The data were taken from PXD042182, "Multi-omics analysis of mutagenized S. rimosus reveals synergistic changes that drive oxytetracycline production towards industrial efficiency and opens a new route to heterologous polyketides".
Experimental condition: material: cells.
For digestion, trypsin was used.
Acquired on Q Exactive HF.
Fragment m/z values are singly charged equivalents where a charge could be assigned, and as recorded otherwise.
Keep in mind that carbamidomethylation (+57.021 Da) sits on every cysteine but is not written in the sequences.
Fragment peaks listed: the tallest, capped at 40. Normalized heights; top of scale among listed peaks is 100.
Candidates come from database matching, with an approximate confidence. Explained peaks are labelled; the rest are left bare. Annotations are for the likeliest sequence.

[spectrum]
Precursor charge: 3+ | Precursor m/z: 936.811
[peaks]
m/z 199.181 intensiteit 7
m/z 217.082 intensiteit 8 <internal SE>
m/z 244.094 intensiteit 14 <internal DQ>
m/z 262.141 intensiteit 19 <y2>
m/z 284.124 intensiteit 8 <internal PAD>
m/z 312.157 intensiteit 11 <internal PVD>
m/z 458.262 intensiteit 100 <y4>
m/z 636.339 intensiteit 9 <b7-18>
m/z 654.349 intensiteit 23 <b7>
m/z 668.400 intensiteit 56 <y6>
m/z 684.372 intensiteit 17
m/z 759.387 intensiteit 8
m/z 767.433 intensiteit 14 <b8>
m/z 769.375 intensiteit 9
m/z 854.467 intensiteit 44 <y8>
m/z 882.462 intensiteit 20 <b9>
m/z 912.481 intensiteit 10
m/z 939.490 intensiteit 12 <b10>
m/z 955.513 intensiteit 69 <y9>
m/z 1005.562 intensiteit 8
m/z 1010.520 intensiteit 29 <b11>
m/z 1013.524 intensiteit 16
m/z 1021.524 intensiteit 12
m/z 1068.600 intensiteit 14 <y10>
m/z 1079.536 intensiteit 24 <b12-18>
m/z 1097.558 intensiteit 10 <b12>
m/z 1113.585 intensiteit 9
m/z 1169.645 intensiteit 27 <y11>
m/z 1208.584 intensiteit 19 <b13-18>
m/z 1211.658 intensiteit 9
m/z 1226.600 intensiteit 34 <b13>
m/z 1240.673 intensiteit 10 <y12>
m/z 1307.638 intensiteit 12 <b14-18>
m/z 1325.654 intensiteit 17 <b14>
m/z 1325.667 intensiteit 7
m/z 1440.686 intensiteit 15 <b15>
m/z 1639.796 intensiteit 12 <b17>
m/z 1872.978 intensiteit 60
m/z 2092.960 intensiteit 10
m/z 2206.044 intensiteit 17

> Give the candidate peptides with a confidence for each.
LPADGTVLDGASEVDQATITGEPLPVDK, 90%; or PLADGTVLDGASEVDQATITGEPLPVDK, 10%
The order of two neighbouring residues is in doubt.

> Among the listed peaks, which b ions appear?
b7, b8, b9, b10, b11, b12, b13, b14, b15 and b17.

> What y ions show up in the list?
y2, y4, y6, y8, y9, y10, y11 and y12.